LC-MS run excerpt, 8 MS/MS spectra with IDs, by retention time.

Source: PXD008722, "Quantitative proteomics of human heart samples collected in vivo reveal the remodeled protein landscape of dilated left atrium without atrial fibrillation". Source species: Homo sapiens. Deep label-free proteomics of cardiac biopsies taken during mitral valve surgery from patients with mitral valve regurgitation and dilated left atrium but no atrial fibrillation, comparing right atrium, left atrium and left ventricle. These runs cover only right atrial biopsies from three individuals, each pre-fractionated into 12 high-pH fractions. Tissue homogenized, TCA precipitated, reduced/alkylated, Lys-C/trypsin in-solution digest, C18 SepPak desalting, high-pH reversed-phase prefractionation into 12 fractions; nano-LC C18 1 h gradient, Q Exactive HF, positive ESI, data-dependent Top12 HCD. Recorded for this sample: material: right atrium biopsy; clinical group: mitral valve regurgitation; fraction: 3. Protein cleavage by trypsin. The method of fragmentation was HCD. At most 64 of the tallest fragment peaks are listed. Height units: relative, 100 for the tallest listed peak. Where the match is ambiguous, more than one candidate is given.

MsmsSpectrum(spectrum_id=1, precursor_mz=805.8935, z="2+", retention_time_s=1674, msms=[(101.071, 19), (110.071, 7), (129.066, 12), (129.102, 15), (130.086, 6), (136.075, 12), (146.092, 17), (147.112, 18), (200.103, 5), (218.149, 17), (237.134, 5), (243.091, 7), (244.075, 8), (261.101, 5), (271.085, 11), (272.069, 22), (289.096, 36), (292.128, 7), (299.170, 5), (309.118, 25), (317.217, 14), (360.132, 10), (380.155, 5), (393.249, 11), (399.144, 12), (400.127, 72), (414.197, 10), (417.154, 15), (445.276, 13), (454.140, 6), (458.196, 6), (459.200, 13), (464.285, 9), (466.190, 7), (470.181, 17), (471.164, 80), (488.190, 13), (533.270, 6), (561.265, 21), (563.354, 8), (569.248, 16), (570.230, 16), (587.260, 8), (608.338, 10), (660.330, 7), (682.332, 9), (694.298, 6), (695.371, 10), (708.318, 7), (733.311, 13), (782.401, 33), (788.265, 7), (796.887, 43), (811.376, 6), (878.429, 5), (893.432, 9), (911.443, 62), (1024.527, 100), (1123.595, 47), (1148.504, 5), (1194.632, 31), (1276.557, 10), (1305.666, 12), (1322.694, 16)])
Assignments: y1 +K = 147.112, y2 +A = 218.149, y3 +V = 317.217, y4 +Q = 445.276, y5 +Y = 608.338, y6 +S = 695.371, y7 +S = 782.401, y8 +E = 911.443, y9 +I = 1024.527, y10 +V = 1123.595, y11 +A = 1194.632, y12 +Q = 1322.694, b2 +QC(+57.02) = 289.096, b3 +Q = 417.154, b4 +A = 488.190, b5 +V = 587.260, y1-H2O = 129.102, y1-NH3 = 130.086, y8-H2O = 893.432, y12-NH3 = 1305.666, b2-H2O = 271.085, b2-NH3 = 272.069, b3-H2O = 399.144, b3-NH3 = 400.127, b4-H2O = 470.181, b4-NH3 = 471.164, b5-H2O = 569.248, b5-NH3 = 570.230, b6-H2O = 682.332, b7-H2O = 811.376, b10-H2O = 1148.504, b11-H2O = 1276.557, a1 = 101.071, a2 = 261.101, prec-H2O²⁺ = 796.887, internal-QA = 200.103, internal-YQ = 292.128, internal-QAV = 299.170, internal-C(+57.02)QA = 360.132, internal-C(+57.02)QAV = 459.200, internal-SSYQ = 466.190, Imm-Y = 136.075
Shortlist:
- QC(+57.02)QAVIESSYQVAK: 99%

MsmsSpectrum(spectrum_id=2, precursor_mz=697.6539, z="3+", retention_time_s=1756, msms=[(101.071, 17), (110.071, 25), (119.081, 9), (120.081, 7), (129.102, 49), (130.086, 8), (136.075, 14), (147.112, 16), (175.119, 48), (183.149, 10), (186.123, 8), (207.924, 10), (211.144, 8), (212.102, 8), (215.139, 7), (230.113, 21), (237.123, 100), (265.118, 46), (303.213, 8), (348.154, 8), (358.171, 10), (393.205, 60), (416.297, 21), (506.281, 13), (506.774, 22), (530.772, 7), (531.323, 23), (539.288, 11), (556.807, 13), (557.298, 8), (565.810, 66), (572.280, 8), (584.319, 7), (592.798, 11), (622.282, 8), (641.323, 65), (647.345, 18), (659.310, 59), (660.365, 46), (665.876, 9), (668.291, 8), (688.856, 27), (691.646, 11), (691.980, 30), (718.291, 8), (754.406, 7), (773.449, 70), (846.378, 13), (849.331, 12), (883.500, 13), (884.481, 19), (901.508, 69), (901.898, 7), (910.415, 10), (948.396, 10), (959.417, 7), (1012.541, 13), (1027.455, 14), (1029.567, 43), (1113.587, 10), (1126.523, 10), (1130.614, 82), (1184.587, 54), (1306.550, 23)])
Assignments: y1 +R = 175.119, y4 +YFS = 572.280, y6²⁺ +GR = 393.205, y15²⁺ = 846.378, y16²⁺ +Q = 910.415, y17³⁺ +R = 659.310, b6 = 718.291, b7 +M = 849.331, b8 +V = 948.396, b12 = 1306.550, y9-NH3 = 1027.455, y10-NH3 = 1126.523, y16-NH3²⁺ = 901.898, prec-H2O³⁺ = 691.646, prec-NH3³⁺ = 691.980, Imm-Q = 101.071, Imm-F = 120.081, Imm-Y = 136.075
Shortlist:
- DRQGC(+57.02)TMVVGSDGRYFSR: 90%

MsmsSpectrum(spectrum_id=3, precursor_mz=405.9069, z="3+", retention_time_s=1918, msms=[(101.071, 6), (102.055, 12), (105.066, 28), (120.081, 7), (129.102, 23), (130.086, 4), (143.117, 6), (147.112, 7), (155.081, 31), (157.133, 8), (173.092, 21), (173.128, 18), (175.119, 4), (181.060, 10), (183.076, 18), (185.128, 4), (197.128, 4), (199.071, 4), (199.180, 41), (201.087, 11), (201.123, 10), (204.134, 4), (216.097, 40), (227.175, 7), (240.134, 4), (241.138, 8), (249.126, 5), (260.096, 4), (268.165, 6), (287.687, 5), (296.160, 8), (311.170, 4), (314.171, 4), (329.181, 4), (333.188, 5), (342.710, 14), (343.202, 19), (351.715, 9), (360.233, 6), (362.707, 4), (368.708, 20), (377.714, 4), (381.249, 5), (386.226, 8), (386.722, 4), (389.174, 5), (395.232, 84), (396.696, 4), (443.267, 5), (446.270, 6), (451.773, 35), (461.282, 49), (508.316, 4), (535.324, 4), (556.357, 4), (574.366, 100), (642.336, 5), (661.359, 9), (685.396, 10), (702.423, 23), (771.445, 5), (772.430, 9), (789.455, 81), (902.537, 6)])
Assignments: y1 +K = 147.112, y2 +G = 204.134, y3 +R = 360.233, y4 +T = 461.282, y5 +L = 574.366, y5²⁺ = 287.687, y6 +Q = 702.423, y6²⁺ = 351.715, y7 +S = 789.455, y7²⁺ = 395.232, y8 +I = 902.537, y8²⁺ = 451.773, y9²⁺ +L = 508.316, b2 +EA = 201.087, b3 +L = 314.171, y1-H2O = 129.102, y1-NH3 = 130.086, y4-H2O = 443.267, y5-H2O = 556.357, y6-NH3 = 685.396, y6-H2O²⁺ = 342.710, y7-H2O = 771.445, y7-NH3 = 772.430, y7-H2O²⁺ = 386.226, y7-NH3²⁺ = 386.722, y10-NH3²⁺ = 535.324, b2-H2O = 183.076, b3-H2O = 296.160, a1 = 102.055, a2 = 173.092, internal-AL-CO = 157.133, internal-IS-CO = 173.128, internal-AL = 185.128, internal-LI-CO = 199.180, internal-IS = 201.123, internal-SQ = 216.097, internal-LI = 227.175, internal-ISQ-H2O = 311.170, internal-ISQ = 329.181, Imm-Q = 101.071
Shortlist:
- EALISQLTRGK: 99%

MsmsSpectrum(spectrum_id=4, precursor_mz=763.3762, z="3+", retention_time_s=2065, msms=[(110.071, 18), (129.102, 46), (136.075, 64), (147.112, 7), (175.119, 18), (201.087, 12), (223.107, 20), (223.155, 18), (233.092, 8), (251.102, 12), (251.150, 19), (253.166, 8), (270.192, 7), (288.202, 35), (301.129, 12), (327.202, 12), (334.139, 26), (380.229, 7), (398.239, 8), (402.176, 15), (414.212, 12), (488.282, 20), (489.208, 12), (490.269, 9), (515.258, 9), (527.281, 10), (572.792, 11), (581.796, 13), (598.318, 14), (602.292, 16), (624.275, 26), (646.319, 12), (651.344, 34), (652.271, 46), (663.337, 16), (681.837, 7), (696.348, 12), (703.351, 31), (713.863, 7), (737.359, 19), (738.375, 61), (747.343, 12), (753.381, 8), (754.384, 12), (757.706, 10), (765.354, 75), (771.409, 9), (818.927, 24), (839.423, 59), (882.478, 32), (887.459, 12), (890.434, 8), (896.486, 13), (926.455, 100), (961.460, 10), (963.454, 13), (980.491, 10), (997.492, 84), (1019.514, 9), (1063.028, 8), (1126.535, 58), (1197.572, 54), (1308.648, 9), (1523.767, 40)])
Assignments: y1 +R = 175.119, y2 +L = 288.202, y4 +AE = 488.282, y5 +Y = 651.344, y6 +S = 738.375, y7 +T = 839.423, y8 +S = 926.455, y9 +A = 997.492, y10 +E = 1126.535, y11 +A = 1197.572, y12²⁺ +K = 663.337, y13²⁺ +T = 713.863, y14 +P = 1523.767, y15²⁺ +I = 818.927, y16²⁺ +H = 887.459, y18²⁺ +TY = 1019.514, y19²⁺ +S = 1063.028, b2 +YS = 251.102, b5 +TYH = 652.271, b6 +I = 765.354, b8 +PT = 963.454, b10²⁺ +KA = 581.796, b11²⁺ +E = 646.319, b12²⁺ +A = 681.837, y2-H2O = 270.192, y12-NH3 = 1308.648, y14-H2O²⁺ = 753.381, b2-H2O = 233.092, b3-H2O = 334.139, b6-H2O = 747.343, b10-H2O²⁺ = 572.792, a2 = 223.107, a5 = 624.275, a6 = 737.359, prec-NH3³⁺ = 757.706, internal-AE = 201.087, internal-HI-CO = 223.155, internal-HI = 251.150, internal-YH = 301.129, internal-PTK = 327.202, internal-PTKA = 398.239, internal-TYH = 402.176, internal-YHI = 414.212, internal-STYH = 489.208, internal-TYHI = 515.258, internal-PTKAE = 527.281, internal-PTKAEA = 598.318, Imm-H = 110.071, Imm-Y = 136.075
Shortlist:
- YSTYHIPTKAEASTSYAELR: 99%

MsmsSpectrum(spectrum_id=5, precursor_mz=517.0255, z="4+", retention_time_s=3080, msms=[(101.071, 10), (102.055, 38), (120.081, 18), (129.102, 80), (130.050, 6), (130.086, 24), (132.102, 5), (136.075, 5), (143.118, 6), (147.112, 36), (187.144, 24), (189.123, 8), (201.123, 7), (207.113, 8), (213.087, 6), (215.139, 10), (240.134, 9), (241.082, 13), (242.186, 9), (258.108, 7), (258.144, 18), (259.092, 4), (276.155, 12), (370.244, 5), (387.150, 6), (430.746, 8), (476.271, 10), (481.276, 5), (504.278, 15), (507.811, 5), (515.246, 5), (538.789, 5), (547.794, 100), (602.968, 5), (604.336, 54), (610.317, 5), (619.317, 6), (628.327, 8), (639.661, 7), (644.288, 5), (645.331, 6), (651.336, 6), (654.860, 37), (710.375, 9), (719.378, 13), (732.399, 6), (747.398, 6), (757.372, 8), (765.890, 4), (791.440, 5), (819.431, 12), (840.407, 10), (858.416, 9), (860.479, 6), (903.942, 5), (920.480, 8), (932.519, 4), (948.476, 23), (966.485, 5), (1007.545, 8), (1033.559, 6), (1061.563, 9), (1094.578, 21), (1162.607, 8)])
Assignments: y1 +K = 147.112, y2 +E = 276.155, y4 +SL = 476.271, y6 +RD = 747.398, y7 +I = 860.479, y7²⁺ = 430.746, y8 +F = 1007.545, y8²⁺ = 504.278, y9 +S = 1094.578, y9²⁺ = 547.794, y10²⁺ +L = 604.336, y11²⁺ +T = 654.860, y12²⁺ +E = 719.378, y16³⁺ = 651.336, b2 +LK = 242.186, b3 +Q = 370.244, b5 +EE = 628.327, b6 +E = 757.372, b7 +T = 858.416, y1-H2O = 129.102, y1-NH3 = 130.086, y2-H2O = 258.144, y9-H2O²⁺ = 538.789, y12-H2O²⁺ = 710.375, y15-NH3²⁺ = 903.942, b4-H2O = 481.276, b5-H2O = 610.317, b7-H2O = 840.407, internal-TL-CO = 187.144, internal-LS = 201.123, internal-TL = 215.139, internal-EE-H2O = 241.082, internal-QE = 258.108, internal-EE = 259.092, internal-QEE = 387.150, internal-KQEE = 515.246, Imm-Q = 101.071, Imm-E = 102.055, Imm-F = 120.081
Shortlist:
- LKQEEETLSFIRDSLEK: 99%

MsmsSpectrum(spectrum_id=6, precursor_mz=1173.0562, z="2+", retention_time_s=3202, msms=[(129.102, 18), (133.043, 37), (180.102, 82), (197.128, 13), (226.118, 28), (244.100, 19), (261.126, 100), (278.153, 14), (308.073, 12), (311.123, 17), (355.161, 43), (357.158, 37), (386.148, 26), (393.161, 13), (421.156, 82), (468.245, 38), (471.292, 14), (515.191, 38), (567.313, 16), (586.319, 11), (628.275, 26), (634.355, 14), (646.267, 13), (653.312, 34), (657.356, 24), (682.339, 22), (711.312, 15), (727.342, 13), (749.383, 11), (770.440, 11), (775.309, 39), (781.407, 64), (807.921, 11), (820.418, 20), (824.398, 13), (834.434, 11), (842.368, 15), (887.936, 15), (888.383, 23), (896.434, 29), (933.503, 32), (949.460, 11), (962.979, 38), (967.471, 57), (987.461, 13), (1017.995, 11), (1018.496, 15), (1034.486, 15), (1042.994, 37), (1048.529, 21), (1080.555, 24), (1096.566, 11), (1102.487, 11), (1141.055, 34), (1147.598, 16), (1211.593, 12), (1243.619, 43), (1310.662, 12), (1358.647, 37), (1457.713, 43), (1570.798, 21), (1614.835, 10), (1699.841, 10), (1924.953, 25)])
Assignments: y2 +YE = 311.123, y5 +KDV = 653.312, y6 +K = 781.407, y7 +D = 896.434, y8 +A = 967.471, y9 +I = 1080.555, y10 +Y = 1243.619, y11 +D = 1358.647, y12 +V = 1457.713, y13 +I = 1570.798, y14 +E = 1699.841, y16 +PQ = 1924.953, y16²⁺ = 962.979, y17²⁺ +C(+57.02) = 1042.994, b2 +LM(+15.99) = 261.126, b3 +C(+57.02) = 421.156, b5 +PQ = 646.267, b6 +E = 775.309, b8 +IV = 987.461, b9 +D = 1102.487, b17²⁺ = 1017.995, y8-H2O = 949.460, y17-NH3²⁺ = 1034.486, b2-CH4SO = 197.128, b3-CH4SO = 357.158, b6-CH4SO = 711.312, b7-CH4SO = 824.398, a3 = 393.161, prec-CH4SO²⁺ = 1141.055, internal-PQ = 226.118, internal-M(+15.99)C(+57.02) = 308.073, internal-PQE = 355.161, internal-C(+57.02)PQ = 386.148, internal-PQEI = 468.245, internal-KKDV = 471.292, internal-C(+57.02)PQE = 515.191, internal-PQEIV = 567.313, internal-PQEIVD = 682.339, Imm-C(cam) = 133.043, b17²⁺ isotope = 1018.496
Shortlist:
- LM(+15.99)C(+57.02)PQEIVDYIADKKDVYE: 99%

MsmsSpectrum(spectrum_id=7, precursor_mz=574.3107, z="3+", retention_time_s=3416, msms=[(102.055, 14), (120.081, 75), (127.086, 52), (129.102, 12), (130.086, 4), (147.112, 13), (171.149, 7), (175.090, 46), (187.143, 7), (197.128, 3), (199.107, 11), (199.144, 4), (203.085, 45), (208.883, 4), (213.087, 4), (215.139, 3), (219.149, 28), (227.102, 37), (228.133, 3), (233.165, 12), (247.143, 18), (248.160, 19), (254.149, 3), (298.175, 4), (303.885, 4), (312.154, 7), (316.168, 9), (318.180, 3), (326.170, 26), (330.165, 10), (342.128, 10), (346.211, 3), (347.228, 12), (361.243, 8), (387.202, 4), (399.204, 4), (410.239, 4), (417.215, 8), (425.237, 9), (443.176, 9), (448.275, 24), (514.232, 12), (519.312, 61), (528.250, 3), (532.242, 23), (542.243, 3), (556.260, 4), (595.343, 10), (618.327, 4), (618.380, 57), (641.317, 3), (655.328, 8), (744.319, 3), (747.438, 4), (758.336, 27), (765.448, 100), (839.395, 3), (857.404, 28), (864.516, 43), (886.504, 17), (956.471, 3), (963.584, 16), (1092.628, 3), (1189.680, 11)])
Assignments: y1 +K = 147.112, y2 +T = 248.160, y3 +L = 361.243, y4 +S = 448.275, y5 +A = 519.312, y6 +V = 618.380, y7 +F = 765.448, y8 +V = 864.516, y9 +V = 963.584, y10 +E = 1092.628, y11 +P = 1189.680, y11²⁺ = 595.343, b2 +AM = 203.085, b3 +I = 316.168, b4 +T = 417.215, b5 +D = 532.242, b7 +PE = 758.336, b8 +V = 857.404, b9 +V = 956.471, y1-H2O = 129.102, y1-NH3 = 130.086, y7-H2O = 747.438, b4-H2O = 399.204, b5-H2O = 514.232, b8-H2O = 839.395, a2 = 175.090, internal-VV-CO = 171.149, internal-IT-CO = 187.143, internal-IT-H2O = 197.128, internal-PE-CO = 199.107, internal-VV = 199.144, internal-DP = 213.087, internal-IT = 215.139, internal-VF-CO = 219.149, internal-PE = 227.102, internal-VF = 247.143, internal-ITD-H2O = 312.154, internal-FVA = 318.180, internal-PEV = 326.170, internal-ITD = 330.165, internal-DPE = 342.128, internal-VVF = 346.211, internal-PEVV = 425.237, internal-TDPE = 443.176, Imm-E = 102.055, Imm-F = 120.081
Shortlist:
- AMITDPEVVFVASLTK: 99%

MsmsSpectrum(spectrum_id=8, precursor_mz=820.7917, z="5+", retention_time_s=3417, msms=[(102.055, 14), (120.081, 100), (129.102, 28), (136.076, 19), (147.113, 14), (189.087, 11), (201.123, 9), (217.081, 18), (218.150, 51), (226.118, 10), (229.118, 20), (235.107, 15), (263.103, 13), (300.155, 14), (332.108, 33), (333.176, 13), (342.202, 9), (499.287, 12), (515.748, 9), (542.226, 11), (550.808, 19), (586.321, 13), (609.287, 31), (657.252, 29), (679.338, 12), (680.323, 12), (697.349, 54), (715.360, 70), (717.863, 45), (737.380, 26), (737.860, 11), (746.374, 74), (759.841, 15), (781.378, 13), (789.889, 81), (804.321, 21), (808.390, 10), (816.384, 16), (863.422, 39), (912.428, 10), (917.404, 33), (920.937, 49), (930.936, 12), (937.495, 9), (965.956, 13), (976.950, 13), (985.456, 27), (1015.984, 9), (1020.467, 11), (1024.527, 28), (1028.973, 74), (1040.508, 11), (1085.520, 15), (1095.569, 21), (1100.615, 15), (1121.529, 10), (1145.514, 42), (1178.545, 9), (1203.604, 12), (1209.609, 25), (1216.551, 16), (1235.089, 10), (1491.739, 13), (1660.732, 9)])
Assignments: y1 +K = 147.113, y2 +A = 218.150, y3 +D = 333.176, y5 +FE = 609.287, y6 +K = 737.380, y8 +SL = 937.495, y9 +S = 1024.527, y10 +A = 1095.569, y11 +N = 1209.609, y13²⁺ +PQ = 717.863, y14 +G = 1491.739, y14²⁺ = 746.374, y15²⁺ +S = 789.889, y16²⁺ +F = 863.422, y17²⁺ +D = 920.937, y18²⁺ +E = 985.456, y19²⁺ +S = 1028.973, y20²⁺ +L = 1085.520, y22²⁺ +DA = 1178.545, y23²⁺ +L = 1235.089, b2 +ES = 217.081, b6 = 715.360, b9 +PPM = 1040.508, b13²⁺ = 759.841, b14²⁺ +L = 816.384, b17²⁺ +LDA = 965.956, y1-H2O = 129.102, y2-NH3 = 201.123, y14-NH3²⁺ = 737.860, y15-NH3²⁺ = 781.378, y17-NH3²⁺ = 912.428, y18-NH3²⁺ = 976.950, y19-NH3²⁺ = 1020.467, b6-H2O = 697.349, b20-H2O²⁺ = 1121.529, a1 = 102.055, a2 = 189.087, internal-PQ = 226.118, internal-LD = 229.118, internal-FS = 235.107, internal-DF = 263.103, internal-LDA = 300.155, internal-SED = 332.108, internal-LLD = 342.202, internal-KEQL = 499.287, internal-PPMSE = 542.226, internal-PPMSED = 657.252, Imm-F = 120.081
Shortlist:
- ESKEQLPPMSEDFLLDALSEDFSGPQNASSLKFEDAK: 99%